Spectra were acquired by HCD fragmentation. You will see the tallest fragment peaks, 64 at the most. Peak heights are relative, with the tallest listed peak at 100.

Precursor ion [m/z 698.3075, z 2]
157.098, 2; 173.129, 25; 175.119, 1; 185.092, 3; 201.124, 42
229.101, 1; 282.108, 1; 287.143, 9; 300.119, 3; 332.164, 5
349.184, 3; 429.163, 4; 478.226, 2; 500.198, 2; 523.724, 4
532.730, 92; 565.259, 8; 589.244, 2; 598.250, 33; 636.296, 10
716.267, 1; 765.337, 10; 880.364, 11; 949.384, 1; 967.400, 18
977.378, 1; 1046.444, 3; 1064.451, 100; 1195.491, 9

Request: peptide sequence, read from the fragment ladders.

Converting the precursor at m/z 698.3075 (2+) to neutral mass gives 1394.600 Da.

y ladder as read from the C-terminus, with water plus a proton (19.018) as the base:
y1 175.119: +156.101 = R
y3 349.184: +174.065 = a gap consistent with S + S
y4 478.226: +129.042 = E
y5 565.259: +87.033 = S
y6 636.296: +71.037 = A
y7 765.337: +129.041 = E
y8 880.364: +115.027 = D
y9 967.400: +87.036 = S
y10 1064.451: +97.051 = P
y11 1195.491: +131.040 = M
How far from the last y ion to MH+? 200.12 = a gap, perhaps L/I + S, or T + V

The b series goes from the N-terminus, and its starting value is a proton (1.007):
b2 201.124: +200.117 = a gap, perhaps L/I + S, or T + V
b3 332.164: +131.040 = M

Reading, N- to C-terminus: [gap 200.117]MPSDEASE[gap 174.065]R (unresolved stretches are given as masses).

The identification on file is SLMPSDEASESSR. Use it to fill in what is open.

200.117 Da is SL, whose residues add up to 200.116.
174.065 Da is SS, whose residues add up to 174.064.
Whole peptide: calculated 1394.598 Da, measured 1394.600.

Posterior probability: 99%
Peak assignments:
  157.10 internal PS-CO
  173.13 a2
  175.12 y1
  185.09 internal PS
  201.12 b2
  229.10 internal MP
  282.11 internal PSD-H2O
  300.12 internal PSD
  332.16 b3
  349.18 y3
  429.16 internal PSDE
  478.23 y4
  500.20 internal PSDEA
  523.72 y10-H2O²⁺
  532.73 y10²⁺
  565.26 y5
  589.24 y11-H2O²⁺
  598.25 y11²⁺
  636.30 y6
  765.34 y7
  880.36 y8
  949.38 y9-H2O
  967.40 y9
  1046.44 y10-H2O
  1064.45 y10
  1195.49 y11